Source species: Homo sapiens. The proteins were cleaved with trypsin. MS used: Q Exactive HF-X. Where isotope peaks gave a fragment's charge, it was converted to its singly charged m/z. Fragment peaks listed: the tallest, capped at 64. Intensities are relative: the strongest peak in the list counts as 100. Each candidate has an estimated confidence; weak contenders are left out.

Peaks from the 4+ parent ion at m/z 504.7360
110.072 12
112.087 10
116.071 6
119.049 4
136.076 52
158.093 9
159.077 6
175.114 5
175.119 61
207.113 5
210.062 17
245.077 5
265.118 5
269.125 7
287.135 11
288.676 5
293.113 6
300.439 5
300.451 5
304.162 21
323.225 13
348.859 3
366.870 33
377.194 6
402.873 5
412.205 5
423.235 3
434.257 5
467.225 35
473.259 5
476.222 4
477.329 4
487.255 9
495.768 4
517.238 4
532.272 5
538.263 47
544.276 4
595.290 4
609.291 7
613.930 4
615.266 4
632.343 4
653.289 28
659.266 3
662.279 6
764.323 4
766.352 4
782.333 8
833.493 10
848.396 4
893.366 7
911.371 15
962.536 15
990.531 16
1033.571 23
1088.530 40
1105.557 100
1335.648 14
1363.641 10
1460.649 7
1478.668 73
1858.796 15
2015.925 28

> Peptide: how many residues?
13 amino acid residues.

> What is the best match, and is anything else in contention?
[+304.2071]-RDREEDEEDAYER
Confidence: confident

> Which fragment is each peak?
imm(R-NH3) 112.087, imm(Y) 136.076, y1-NH3 158.093, y1 175.119, internal ED 245.077, internal YE-CO 265.118, y2-NH3 287.135, b2(2+) 288.676, internal YE 293.113, y2 304.162, b7(3+) 412.205, y3 467.225, b5-NH3(2+) 487.255, b5(2+) 495.768, b10(3+) 517.238, y4 538.263, b6-H2O(2+) 544.276, b7-NH3(2+) 609.291, y5 653.289, y6-H2O 764.323, b10-H2O(2+) 766.352, y6 782.333, y7-H2O 893.366, y7 911.371, a5 962.536, b5 990.531, b6-NH3 1088.530, b6 1105.557, a8 1335.648, b8 1363.641, b9-H2O 1460.649, b9 1478.668, precursor 2015.925

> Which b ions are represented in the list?
b2, b5, b6, b7, b8, b9 and b10.